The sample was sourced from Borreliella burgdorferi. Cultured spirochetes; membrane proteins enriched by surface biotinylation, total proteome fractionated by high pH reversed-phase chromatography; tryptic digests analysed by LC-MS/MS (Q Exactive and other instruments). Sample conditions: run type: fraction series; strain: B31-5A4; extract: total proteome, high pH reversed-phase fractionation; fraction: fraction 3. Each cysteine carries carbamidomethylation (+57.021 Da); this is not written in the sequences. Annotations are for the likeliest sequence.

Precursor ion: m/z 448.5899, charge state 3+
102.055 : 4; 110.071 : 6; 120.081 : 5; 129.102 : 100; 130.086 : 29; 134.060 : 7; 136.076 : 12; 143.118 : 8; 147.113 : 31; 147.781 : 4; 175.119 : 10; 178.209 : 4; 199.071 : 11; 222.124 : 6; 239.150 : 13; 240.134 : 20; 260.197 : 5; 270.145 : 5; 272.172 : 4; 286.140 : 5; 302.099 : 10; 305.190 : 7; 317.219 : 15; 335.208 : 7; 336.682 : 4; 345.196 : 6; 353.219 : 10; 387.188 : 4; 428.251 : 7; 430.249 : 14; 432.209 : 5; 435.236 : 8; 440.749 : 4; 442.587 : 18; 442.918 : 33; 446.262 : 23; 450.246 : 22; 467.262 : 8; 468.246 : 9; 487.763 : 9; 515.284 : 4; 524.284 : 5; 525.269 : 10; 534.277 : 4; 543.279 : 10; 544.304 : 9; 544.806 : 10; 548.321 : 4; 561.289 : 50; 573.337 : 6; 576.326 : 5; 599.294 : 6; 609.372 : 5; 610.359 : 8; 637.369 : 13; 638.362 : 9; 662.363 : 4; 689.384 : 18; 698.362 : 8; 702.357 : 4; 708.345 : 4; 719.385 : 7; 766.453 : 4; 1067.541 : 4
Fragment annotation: 147.113 -> y1 +K, 260.197 -> y2 +L, 317.219 -> y3 +G, 446.262 -> y4 +E, 561.289 -> y5 +N(deam), 689.384 -> y6 +K, 345.196 -> y6 2+, 430.249 -> y8 2+ +GL, 487.763 -> y9 2+ +D, 544.304 -> y10 2+ +L, 129.102 -> y1-H2O, 130.086 -> y1-NH3, 428.251 -> y4-H2O, 543.279 -> y5-H2O, 336.682 -> y6-NH3 2+, 239.150 -> b2-H2O, 240.134 -> b2-NH3, 120.081 -> b2-H2O 2+, 353.219 -> b3-NH3, 467.262 -> b4-H2O, 468.246 -> b4-NH3, 524.284 -> b5-H2O, 525.269 -> b5-NH3, 637.369 -> b6-H2O, 766.453 -> b7-NH3, 440.749 -> b8-H2O 2+, 1067.541 -> b10-NH3, 534.277 -> b10-NH3 2+, 442.587 -> p-H2O 3+, 442.918 -> p-NH3 3+, 286.140 -> LDG internal, 302.099 -> N(deam)EG internal, 102.055 -> immonium E, 544.806 -> y10 2+ isotope, 638.362 -> b6-H2O isotope
Putative peptide: QKLDGLKN(deam)EGLK [confident]
Chemical formula: C58H102N16O20
Calculated mass: 1342.7456 Da
Measured neutral mass: 1342.748 Da